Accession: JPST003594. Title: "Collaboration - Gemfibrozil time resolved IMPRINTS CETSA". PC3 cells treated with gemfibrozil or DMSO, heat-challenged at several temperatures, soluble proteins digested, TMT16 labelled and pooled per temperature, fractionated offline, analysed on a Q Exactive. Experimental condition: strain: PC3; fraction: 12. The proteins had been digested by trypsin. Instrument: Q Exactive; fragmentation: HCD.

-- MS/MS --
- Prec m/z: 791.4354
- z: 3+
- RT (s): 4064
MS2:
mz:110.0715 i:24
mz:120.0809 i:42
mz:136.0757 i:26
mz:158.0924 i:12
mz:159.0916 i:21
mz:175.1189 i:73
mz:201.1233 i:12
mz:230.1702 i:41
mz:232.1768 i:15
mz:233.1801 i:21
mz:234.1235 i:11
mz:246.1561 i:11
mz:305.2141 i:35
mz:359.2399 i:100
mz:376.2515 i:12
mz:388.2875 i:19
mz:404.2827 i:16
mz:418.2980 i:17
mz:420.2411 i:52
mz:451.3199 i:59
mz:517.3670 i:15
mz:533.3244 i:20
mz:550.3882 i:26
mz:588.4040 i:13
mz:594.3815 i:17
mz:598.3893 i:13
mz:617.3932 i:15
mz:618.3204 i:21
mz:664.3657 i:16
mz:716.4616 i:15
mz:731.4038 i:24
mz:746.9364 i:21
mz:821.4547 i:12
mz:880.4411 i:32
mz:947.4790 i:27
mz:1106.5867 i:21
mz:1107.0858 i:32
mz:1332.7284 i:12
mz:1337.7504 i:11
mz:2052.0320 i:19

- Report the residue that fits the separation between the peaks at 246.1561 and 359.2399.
  Subtraction gives 113.0838, which matches the residue mass of leucine or isoleucine (L/I) (113.0841).

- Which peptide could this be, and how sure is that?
  (tmtpro)-DLMTDLK(tmtpro)SEISGDLAR
Confidence: 0.99
Other candidates: n/a

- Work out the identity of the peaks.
  y1-NH3 at 158.0924 | y1 at 175.1189 | int. IS at 201.1233 | y2 at 246.1561 | cleaved tag at 305.2141 | y3 at 359.2399 | b1 at 420.2411 | b2 at 533.3244 | y6 at 618.3204 | b3 at 664.3657 | y7 at 731.4038 | y11++ at 746.9364 | b9++ at 821.4547 | b5 at 880.4411 | y9 at 947.4790